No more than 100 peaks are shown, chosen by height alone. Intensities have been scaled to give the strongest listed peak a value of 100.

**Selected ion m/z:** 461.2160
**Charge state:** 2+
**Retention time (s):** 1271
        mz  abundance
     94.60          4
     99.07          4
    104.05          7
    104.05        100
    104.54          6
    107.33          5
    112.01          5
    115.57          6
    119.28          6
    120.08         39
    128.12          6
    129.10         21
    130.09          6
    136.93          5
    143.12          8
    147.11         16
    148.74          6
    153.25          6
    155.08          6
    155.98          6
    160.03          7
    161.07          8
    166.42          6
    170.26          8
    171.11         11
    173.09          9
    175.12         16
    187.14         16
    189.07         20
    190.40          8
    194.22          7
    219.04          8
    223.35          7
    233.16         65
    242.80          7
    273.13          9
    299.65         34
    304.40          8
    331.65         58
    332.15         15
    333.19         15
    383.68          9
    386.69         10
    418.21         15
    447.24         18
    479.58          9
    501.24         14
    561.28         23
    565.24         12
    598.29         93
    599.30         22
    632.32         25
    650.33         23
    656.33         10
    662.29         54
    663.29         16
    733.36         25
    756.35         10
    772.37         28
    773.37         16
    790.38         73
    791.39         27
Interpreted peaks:
147.11,y1
333.19,y2
447.24,y3
561.28,y4
632.32,y5
733.36,y6
790.38,y7
189.07,b2
129.10,y1-H2O
130.09,y1-NH3
772.37,y7-H2O
386.69,y7-H2O++
161.07,a2
104.05,M immonium
791.39,y7 isotope
Plausible peptides:
* MGTANNWK: very high, 99%
Modified residues: none
Formula: C39H60N12O12S
Error: +0.0 ppm
Explained intensity: 36%
Cleavages seen: 7 of 7
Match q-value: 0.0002
From protein: Regulator of chromosome condensation, RCC1 (Fjoh_1189, A5FKP6)
Order not shown by the fragments: none

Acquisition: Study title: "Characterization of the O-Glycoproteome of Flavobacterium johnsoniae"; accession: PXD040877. Taxon: Flavobacterium johnsoniae UW101. Experimental condition: strain: UW101; extract: SDS-PAGE gel bands, trypsin digest. Digestion was done with trypsin. These spectra were measured on Orbitrap Fusion Lumos.